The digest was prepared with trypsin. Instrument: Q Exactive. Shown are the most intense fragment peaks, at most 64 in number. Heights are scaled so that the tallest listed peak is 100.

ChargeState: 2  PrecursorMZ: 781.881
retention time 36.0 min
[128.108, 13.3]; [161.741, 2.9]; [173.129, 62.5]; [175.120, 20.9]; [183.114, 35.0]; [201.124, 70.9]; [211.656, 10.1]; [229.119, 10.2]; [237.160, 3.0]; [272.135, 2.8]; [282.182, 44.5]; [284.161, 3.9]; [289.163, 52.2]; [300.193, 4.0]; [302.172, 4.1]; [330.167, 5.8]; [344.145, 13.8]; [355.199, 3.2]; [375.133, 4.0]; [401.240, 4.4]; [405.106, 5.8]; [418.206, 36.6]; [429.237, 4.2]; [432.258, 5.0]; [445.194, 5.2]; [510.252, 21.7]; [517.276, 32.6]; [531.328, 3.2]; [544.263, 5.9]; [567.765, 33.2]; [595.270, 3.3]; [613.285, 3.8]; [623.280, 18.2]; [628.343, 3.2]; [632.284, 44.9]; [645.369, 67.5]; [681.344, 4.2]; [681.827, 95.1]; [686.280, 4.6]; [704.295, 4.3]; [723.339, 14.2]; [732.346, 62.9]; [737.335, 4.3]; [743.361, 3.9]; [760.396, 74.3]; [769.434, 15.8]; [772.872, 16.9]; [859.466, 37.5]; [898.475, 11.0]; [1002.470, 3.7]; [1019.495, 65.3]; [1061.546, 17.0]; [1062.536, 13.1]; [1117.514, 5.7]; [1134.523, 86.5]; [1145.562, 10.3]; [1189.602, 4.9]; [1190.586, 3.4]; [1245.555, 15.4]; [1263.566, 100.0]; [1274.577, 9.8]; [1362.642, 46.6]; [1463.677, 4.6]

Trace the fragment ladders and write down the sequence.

The 2+ precursor ion, m/z 781.881, has neutral mass 1561.747 Da.

y ions read from the C-terminal end; the starting point is water plus a proton (19.018):
y1 175.120: +156.102 = R
y2 289.163: +114.043 = N
y3 418.206: +129.043 = E
y4 517.276: +99.070 = V
y5 645.369: +128.093 = K
y6 760.396: +115.027 = D
y7 859.466: +99.070 = V
y8 1019.495: +160.029 = C(+57.02)
y9 1134.523: +115.028 = D
y10 1263.566: +129.043 = E
y11 1362.642: +99.076 = V
y12 1463.677: +101.035 = T
From: last y ion; to: whole peptide (MH+); difference: 99.08 = V

b series, reading in from the N-terminus, initial value a proton (1.007):
b2 201.124: +200.117 = a gap consistent with L/I + S, or T + V
b3 300.193: +99.069 = V
b4 429.237: +129.044 = E
b5 544.263: +115.026 = D
b6 704.295: +160.032 = C(+57.02)
b(n) 1145.562: +441.267 = a stretch of undetermined residues
Subtract the last b ion from the whole peptide (MH+, less water): 399.18 = a stretch of undetermined residues

VTVEDC(cam)VDKVENR matches; calculated mass 1561.741 Da.

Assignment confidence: 0.99
Identified fragments:
1263.566  y10
681.827  y11++
1134.523  y9
760.396  y6
201.124  b2
645.369  y5
1019.495  y8
732.346  y12++
173.129  a2
289.163  y2
1362.642  y11
632.284  y10++
282.182  b3-H2O
859.466  y7
418.206  y3
183.114  b2-H2O
567.765  y9++
517.276  y4
510.252  y8++
175.120  y1
623.280  y10-H2O++
772.872  precursor-H2O++
1245.555  y10-H2O
723.339  y12-H2O++
344.145  int(VED)
1145.562  b10
229.119  int(VE)
544.263  b5
405.106  int(EDC(cam))
330.167  int(TVE)
445.194  int(TVED)
1463.677  y12
686.280  b6-H2O
401.240  a4
704.295  b6
429.237  b4
300.193  b3
375.133  int(DC(cam)V)
1002.470  y8-NH3
628.343  y5-NH3
272.135  y2-NH3
Likely interfering peptide: SLTAQYEHTVGVTR, charge 2, m/z 781.40; its peaks: b3 302.172, y4 432.258, y5 531.328, y7 769.434, y8 898.475, y9 1061.546, y10 1189.602